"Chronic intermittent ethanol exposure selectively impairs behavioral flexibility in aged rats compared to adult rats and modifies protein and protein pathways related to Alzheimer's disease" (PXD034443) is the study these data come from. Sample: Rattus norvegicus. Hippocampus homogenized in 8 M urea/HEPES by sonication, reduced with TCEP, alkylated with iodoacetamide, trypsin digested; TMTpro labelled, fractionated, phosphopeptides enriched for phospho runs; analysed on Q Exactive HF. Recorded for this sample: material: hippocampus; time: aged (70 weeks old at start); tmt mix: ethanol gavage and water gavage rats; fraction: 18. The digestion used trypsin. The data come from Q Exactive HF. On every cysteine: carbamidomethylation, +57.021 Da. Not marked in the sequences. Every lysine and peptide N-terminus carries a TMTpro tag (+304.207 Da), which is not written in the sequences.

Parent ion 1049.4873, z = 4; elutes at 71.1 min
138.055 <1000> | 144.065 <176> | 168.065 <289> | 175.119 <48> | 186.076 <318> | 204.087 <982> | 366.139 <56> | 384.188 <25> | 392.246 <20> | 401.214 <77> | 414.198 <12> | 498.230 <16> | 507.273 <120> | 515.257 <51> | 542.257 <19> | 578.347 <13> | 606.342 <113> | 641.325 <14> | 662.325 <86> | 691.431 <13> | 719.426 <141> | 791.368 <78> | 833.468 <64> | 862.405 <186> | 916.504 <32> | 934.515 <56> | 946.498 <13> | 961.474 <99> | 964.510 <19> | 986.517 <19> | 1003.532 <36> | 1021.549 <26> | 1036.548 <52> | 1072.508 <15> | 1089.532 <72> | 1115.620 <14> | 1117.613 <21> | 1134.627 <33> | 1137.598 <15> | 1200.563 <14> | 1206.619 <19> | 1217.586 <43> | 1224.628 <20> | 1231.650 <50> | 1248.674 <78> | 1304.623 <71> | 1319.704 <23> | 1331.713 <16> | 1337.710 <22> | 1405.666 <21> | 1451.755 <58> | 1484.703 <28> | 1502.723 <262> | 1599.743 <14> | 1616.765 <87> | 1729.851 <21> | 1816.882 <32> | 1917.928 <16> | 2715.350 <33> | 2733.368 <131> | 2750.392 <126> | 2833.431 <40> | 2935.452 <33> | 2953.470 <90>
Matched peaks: y1 (175.119), y3 (401.214), y4 (515.257), y5 (662.325), y6 (791.368), y7 (862.405), y8 (961.474), y9 (1089.532), y10 (1217.586), y11 (1304.623), y12 (1405.666), y13 (1502.723), y14 (1616.765), y15 (1729.851), y16 (1816.882), y17 (1917.928), b1 (392.246), b2 (507.273), b3 (606.342), b4 (719.426), b5 (833.468), b6 (934.515), b7 (1021.549), b8 (1134.627), b9 (1248.674), y3-17 (384.188), y4-17 (498.230), y9-17 (1072.508), y10-17 (1200.563), y13-18 (1484.703), y14-17 (1599.743), b6-18 (916.504), b7-18 (1003.532), b8-17 (1117.613), b9-17 (1231.650), a3 (578.347), a4 (691.431), oxonium HexNAc fragment (138.055), oxonium HexNAc fragment (144.065), oxonium HexNAc-2H2O (168.065), oxonium HexNAc-H2O (186.076), oxonium HexNAc (204.087), oxonium HexHexNAc (366.139), Y0 (2750.392), Y1 (2953.470), int PTSQ (414.198), int PTSQQ (542.257), int PTSQQV (641.325)
First choice: SDVLNTSLNPTSQQVAEFNPER, glycosylated (about 1445 Da of glycan, composition uncertain), good